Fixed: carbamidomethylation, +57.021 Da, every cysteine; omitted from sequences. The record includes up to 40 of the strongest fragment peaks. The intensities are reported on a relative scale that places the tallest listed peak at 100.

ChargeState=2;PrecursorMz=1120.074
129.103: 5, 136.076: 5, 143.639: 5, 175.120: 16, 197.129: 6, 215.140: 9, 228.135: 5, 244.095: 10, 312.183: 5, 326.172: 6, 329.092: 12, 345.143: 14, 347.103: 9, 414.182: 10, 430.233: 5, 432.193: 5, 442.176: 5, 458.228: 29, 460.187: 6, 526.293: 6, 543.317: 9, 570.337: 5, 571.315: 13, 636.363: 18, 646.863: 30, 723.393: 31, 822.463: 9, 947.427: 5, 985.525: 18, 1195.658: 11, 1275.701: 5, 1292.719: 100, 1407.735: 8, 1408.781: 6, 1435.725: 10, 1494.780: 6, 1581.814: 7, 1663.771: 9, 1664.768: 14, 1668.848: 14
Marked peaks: 175.120 y1, 312.183 y2, 636.363 y5, 723.393 y6, 822.463 y7, 985.525 y8, 1195.658 y10, 1292.719 y11, 646.863 y11^2, 1407.735 y12, 1494.780 y13, 1581.814 y14, 1668.848 y15, 215.140 b2, 458.228 b4, 571.315 b5, 1275.701 y11-NH3, 197.129 b2-H2O, 326.172 b3-H2O, 430.233 a4, 543.317 a5, 228.135 internal NI, 244.095 internal EN, 345.143 internal TEN, 136.076 immonium Y
Suggested sequence: ITENISSSDPPIYVSPNLHR (near certain, 99%)
Mods: none
Theoretical neutral mass: 2238.1281 Da
Cleavages seen: 14 of 19
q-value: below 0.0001
Stretches of unproven order: I1-T2, E3-N4, P11-I12, P16-L18

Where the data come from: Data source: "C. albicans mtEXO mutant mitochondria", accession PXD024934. Sample source (organism): Candida albicans. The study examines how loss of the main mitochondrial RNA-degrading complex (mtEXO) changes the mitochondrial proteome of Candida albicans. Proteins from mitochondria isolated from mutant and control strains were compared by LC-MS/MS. The sample: material: isolated mitochondria; extract: FASP trypsin digest. The peptides come from proteins digested with trypsin. The fragmentation method was HCD, and the measurements were made on LTQ Orbitrap Elite.